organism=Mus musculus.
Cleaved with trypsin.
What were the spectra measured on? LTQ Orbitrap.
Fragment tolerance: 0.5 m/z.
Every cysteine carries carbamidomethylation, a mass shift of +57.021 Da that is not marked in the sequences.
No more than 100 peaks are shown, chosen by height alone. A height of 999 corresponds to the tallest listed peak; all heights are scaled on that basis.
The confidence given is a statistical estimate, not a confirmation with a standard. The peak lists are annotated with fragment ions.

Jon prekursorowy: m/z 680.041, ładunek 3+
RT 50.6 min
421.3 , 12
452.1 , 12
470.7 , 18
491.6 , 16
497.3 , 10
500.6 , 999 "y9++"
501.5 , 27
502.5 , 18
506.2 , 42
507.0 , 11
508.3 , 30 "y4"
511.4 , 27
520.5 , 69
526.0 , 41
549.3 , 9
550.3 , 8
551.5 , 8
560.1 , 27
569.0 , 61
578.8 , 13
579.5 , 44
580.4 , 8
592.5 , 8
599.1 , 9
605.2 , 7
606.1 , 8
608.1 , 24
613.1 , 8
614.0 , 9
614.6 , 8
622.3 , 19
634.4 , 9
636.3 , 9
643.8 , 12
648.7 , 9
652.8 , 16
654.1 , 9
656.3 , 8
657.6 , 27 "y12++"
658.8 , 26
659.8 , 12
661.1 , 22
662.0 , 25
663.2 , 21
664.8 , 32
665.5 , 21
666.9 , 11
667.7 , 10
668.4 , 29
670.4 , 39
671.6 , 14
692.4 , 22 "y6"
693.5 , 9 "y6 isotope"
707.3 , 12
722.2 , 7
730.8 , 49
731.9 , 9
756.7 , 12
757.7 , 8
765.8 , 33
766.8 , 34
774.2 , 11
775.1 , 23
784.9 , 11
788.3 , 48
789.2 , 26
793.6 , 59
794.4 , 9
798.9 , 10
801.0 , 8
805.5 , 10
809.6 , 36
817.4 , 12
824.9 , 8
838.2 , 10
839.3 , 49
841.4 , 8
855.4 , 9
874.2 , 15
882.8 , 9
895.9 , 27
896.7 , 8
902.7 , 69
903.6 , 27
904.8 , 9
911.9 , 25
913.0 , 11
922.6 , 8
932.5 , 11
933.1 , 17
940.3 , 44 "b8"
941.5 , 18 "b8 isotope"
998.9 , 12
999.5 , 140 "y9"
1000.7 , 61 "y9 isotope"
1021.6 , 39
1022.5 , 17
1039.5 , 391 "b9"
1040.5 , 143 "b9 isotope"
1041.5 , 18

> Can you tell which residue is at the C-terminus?
Arginine, symbol R.

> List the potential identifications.
M(ox)TLESFSKVPPLIASFVR (confidence 99%)

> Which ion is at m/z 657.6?
The peak at m/z 657.6 is the ion y12++, which here means the last 12 residues (SKVPPLIASFVR), charge 2+.

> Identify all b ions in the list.
b8 and b9.